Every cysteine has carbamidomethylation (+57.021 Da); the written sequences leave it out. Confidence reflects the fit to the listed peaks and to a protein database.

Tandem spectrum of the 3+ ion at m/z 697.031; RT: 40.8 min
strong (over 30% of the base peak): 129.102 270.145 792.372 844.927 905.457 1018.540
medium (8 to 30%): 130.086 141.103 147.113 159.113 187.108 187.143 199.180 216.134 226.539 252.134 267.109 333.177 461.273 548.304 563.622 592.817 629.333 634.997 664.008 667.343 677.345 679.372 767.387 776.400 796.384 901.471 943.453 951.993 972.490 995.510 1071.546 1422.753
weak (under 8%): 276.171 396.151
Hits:
1. VSTIHEEFKLIDESKGEK - 99%
Modified residues: none
Monoisotopic mass: 2088.0739 Da
Explained intensity: 88%
Cleavages seen: 16 of 17
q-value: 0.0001
Protein: Protein translocase subunit SecA (secA, H9UDU6)
Neutral mass: 2088.071 Da
Fragment annotation: y1-H2O = 129.102 | y7 = 792.372 | y8 = 905.457 | y14^2 = 844.927 | y9 = 1018.540 | b3-H2O = 270.145 | y6 = 677.345 | b8 = 943.453 | a2 = 159.113 | y17^2 = 995.510 | y1 = 147.113 | y3 = 333.177 | b7 = 796.384 | b10^2 = 592.817 | y16^2 = 951.993 | y5 = 548.304 | internal-HE = 267.109 | b2 = 187.108 | y17^3 = 664.008 | y13^2 = 776.400 | y15^2 = 901.471 | y1-NH3 = 130.086 | internal-SK = 216.134 | b6 = 667.343 | y12 = 1422.753 | y4 = 461.273 | y13-H2O^2 = 767.387 | b9 = 1071.546 | y16^3 = 634.997 | internal-FK = 276.171 | internal-HEE = 396.151

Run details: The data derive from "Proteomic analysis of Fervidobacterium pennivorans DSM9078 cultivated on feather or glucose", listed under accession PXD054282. Source organism: Fervidobacterium pennivorans DSM 9078. Recorded for this sample: strain: DSM 9078; genome: CP003260. Peptides were generated by digestion with trypsin. The measurements were made on Orbitrap Exploris 480.